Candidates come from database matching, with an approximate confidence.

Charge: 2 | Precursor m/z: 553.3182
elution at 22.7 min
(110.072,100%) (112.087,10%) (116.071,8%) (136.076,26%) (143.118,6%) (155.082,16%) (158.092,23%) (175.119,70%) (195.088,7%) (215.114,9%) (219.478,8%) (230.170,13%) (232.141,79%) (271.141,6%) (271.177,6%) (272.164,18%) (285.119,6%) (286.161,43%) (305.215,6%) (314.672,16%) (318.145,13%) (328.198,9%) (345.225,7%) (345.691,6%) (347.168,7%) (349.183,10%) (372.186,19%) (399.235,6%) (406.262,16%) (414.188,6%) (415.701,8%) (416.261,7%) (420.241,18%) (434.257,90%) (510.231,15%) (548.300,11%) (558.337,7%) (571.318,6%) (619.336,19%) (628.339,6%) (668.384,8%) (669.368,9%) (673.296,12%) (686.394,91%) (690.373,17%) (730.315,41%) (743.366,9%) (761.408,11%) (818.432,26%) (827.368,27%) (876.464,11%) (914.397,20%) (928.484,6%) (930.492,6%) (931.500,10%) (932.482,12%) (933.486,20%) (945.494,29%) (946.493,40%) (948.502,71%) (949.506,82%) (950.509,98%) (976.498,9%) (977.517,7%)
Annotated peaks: 112.087 immonium R-NH3 | 158.092 y1-NH3 | 175.119 y1 | 271.141 int QAA | 271.177 y2-NH3 | 305.215 tag ion | 328.198 y3-NH3 | 345.225 y3 | 399.235 y4-NH3 | 416.261 y4 | 420.241 b1 | 548.300 b2 | 558.337 y6 | 619.336 b3 | 669.368 y7-NH3 | 686.394 y7 | 690.373 b4 | 761.408 b5 | 818.432 b6
ID: (tmtpro)-DQAAAGIR
Match probability: 99%
Monoisotopic mass: 1104.6212 Da
Bond coverage: 7 of 7
Source protein: Pleckstrin homology domain-containing protein 1 (PH1, Q9ST43)
Protein positions: 60-67
Taxon: Arabidopsis thaliana
Probably co-isolated: (tmtpro)-EHGNSPGYYDGR, 3+, precursor 552.60. Ions: 232.141 y2 | 347.168 y3 | 510.231 y4 | 571.318 b2 | 628.339 b3 | 673.296 y5 | 730.315 y6 | 827.368 y7 | 914.397 y8

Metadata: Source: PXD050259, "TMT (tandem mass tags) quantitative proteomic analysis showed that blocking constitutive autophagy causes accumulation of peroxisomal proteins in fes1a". Biological source: Arabidopsis thaliana. Recorded for this sample: material: seedlings; medium: MS solid medium. Proteolysis: trypsin. Spectra were recorded on Q Exactive HF using HCD fragmentation.